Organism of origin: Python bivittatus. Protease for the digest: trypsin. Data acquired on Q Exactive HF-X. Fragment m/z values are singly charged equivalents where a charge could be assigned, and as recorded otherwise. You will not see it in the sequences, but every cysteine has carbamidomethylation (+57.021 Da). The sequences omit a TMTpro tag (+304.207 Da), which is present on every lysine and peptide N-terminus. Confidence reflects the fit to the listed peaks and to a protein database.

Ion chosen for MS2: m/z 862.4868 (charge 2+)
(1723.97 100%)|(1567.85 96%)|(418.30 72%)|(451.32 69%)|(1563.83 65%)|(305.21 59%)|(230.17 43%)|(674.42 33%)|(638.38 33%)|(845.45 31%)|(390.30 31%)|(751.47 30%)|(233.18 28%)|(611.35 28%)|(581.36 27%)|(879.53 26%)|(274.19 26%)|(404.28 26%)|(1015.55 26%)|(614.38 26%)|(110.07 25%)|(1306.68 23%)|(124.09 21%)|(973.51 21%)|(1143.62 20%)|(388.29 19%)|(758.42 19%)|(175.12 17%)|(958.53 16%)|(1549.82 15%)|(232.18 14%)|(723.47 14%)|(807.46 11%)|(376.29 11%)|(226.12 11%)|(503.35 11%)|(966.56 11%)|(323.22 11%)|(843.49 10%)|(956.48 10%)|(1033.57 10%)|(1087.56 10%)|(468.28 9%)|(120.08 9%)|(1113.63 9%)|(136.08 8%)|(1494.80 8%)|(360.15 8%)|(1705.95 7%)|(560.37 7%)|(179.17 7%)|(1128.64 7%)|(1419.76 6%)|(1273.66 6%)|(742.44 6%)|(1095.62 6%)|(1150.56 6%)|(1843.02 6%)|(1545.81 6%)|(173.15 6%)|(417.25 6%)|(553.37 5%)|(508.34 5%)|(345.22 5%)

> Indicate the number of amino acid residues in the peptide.
9 residues in total.

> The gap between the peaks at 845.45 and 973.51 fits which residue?
Gap of 128.06 observed, consistent with residue mass 128.06 for glutamine (Q).

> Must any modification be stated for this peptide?
Nope.

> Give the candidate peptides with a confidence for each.
LYGIQSFCK, 0.99

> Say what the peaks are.
1723.97 -> p | 418.30 -> b1 | 451.32 -> y1 | 305.21 -> intact tag | 638.38 -> b3 | 845.45 -> y4 | 390.30 -> a1 | 751.47 -> b4 | 611.35 -> y2 | 581.36 -> b2 | 879.53 -> b5 | 1306.68 -> y8 | 973.51 -> y5 | 1143.62 -> y7 | 758.42 -> y3 | 723.47 -> a4 | 966.56 -> b6 | 956.48 -> y5-NH3 | 120.08 -> immonium F | 1113.63 -> b7 | 136.08 -> immonium Y | 1273.66 -> b8 | 1095.62 -> b7-H2O | 553.37 -> a2

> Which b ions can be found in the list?
b1, b2, b3, b4, b5, b6, b7 and b8.

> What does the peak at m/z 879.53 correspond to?
m/z 879.53 corresponds to b5, i.e. the first 5 residues (LYGIQ), charge 1+.